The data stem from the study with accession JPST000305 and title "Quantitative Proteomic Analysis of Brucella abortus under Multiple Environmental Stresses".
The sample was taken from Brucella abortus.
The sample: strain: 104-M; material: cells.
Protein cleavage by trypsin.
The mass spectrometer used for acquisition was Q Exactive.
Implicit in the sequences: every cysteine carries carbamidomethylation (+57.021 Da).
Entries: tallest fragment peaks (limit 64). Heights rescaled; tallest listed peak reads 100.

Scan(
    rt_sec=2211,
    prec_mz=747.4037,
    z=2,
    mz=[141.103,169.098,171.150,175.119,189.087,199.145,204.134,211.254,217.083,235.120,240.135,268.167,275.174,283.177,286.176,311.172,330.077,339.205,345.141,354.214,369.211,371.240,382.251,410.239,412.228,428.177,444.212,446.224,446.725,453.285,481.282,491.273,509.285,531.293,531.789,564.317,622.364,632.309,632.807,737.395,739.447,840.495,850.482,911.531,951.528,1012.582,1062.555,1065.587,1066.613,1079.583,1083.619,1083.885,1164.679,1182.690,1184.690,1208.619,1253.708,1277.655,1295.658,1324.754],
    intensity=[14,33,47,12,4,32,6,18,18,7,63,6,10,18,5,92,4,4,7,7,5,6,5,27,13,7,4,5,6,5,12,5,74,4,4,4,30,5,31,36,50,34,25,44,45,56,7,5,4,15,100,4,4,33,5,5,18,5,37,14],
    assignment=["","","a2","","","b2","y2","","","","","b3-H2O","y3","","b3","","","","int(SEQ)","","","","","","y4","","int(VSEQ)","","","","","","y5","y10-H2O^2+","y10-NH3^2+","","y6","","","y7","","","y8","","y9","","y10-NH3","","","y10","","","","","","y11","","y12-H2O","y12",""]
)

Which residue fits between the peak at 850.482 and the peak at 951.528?
Between the peaks lies a gap of 101.046, matching threonine (T), for which the residue mass is 101.048.

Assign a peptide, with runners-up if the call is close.
VVSEQTIDLPHAGK (99%)

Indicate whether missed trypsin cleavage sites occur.
No.

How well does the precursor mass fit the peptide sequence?
We calculate m/z 747.4016, so the error is +2.9 ppm.

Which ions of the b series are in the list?
b2 and b3.

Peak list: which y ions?
y2, y3, y4, y5, y6, y7, y8, y9, y10, y11 and y12.